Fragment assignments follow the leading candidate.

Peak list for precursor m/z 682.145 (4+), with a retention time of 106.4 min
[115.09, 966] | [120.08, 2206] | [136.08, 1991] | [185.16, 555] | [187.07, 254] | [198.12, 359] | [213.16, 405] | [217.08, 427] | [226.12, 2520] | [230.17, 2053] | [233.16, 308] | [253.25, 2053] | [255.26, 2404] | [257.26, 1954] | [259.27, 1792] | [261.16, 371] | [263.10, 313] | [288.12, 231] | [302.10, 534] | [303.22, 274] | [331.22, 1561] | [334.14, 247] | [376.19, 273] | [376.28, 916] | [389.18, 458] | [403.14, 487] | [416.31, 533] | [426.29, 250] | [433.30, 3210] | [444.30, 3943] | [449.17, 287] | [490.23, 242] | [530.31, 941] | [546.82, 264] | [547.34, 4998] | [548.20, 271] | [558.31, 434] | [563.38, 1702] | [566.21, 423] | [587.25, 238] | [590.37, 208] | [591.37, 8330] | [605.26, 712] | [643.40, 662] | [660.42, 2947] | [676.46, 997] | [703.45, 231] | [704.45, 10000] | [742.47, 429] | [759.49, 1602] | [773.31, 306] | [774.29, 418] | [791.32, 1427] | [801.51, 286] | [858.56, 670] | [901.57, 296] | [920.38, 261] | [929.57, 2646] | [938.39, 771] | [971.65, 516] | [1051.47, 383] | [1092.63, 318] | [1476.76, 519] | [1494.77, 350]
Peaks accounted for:
  120.08 F immonium
  136.08 Y immonium
  185.16 int LV-CO
  187.07 int DA
  198.12 int PQ-CO
  213.16 int LV
  217.08 int TD
  226.12 int PQ
  230.17 intact tag
  233.16 int LF-CO
  261.16 int LF
  263.10 int DF
  288.12 int TDA
  302.10 int DAD
  303.22 a1
  331.22 b1
  334.14 int ADF
  376.19 int DFI
  376.28 y1
  389.18 int PQY
  403.14 int TDAD
  416.31 a2
  426.29 b2-H2O
  433.30 y2
  444.30 b2
  449.17 int DADF
  490.23 int PQYT
  530.31 y3-NH3
  547.34 y3
  563.38 a3
  591.37 b3
  605.26 int PQYTD
  643.40 y4-NH3
  660.42 y4
  676.46 a4
  704.45 b4
  742.47 y5-NH3
  759.49 y5
  801.51 b5
  858.56 y6
  901.57 a6
  929.57 b6
  971.65 y7
  1092.63 b7
  1476.76 b11-H2O
  1494.77 b11
Best candidate: (+229.16)-TLFLPQYTDADFILVVLNGK(+229.16)
Chance of being right: 0.99
Modifications: a TMT 6/10/11-plex tag on the N-terminus and a TMT 6/10/11-plex tag on K20
Elemental formula: C124[13C]8H207N25[15N]2O34
Matched intensity: 81%
Species: Pisum sativum
Observed mass: 2724.551 Da
Cleavage: one end was not made by the enzyme

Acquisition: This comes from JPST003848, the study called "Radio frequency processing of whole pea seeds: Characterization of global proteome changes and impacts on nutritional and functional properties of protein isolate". Sample species: Lathyrus oleraceus subsp. oleraceus. Sample conditions: material: seed protein isolate. Cleavage enzyme: trypsin. Instrument for these spectra: Q Exactive.